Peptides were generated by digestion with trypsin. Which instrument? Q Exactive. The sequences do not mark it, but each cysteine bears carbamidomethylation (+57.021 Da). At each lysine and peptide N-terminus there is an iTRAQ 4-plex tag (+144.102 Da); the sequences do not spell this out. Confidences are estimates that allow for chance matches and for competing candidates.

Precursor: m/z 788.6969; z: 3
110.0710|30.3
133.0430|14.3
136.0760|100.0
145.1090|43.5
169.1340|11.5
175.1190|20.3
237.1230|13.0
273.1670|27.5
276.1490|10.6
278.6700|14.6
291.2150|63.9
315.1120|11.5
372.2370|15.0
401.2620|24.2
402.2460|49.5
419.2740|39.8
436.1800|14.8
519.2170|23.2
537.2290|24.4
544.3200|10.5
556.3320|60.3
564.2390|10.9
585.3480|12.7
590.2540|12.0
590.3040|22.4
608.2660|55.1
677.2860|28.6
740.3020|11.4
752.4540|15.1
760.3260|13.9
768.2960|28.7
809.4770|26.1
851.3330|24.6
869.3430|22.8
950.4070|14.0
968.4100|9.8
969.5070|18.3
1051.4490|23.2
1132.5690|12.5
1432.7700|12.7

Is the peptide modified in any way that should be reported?
The answer is no.

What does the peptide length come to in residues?
Its length is 17 residues.

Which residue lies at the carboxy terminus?
K = lysine.

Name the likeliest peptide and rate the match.
MCTACTVTYYCGPVHQK
How sure: 99%

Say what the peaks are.
136.0760 = immonium Y, 291.2150 = y1, 556.3320 = y3, 608.2660 = b4, 402.2460 = y2-NH3, 145.1090 = cleaved tag, 419.2740 = y2, 110.0710 = immonium H, 768.2960 = b5, 809.4770 = y6, 851.3330 = b6-H2O, 537.2290 = b3, 401.2620 = y2-H2O, 1051.4490 = b8-H2O, 519.2170 = b3-H2O, 869.3430 = b6, 969.5070 = y7, 752.4540 = y5, 436.1800 = b2, 278.6700 = y3++, 133.0430 = immonium C(cam), 950.4070 = b7-H2O, 1132.5690 = y8, 590.2540 = b4-H2O, 315.1120 = int(CGP), 740.3020 = a5, 276.1490 = b1, 968.4100 = b7

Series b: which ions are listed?
b1, b2, b3, b4, b5, b6 and b7.

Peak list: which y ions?
y1, y2, y3, y5, y6, y7 and y8.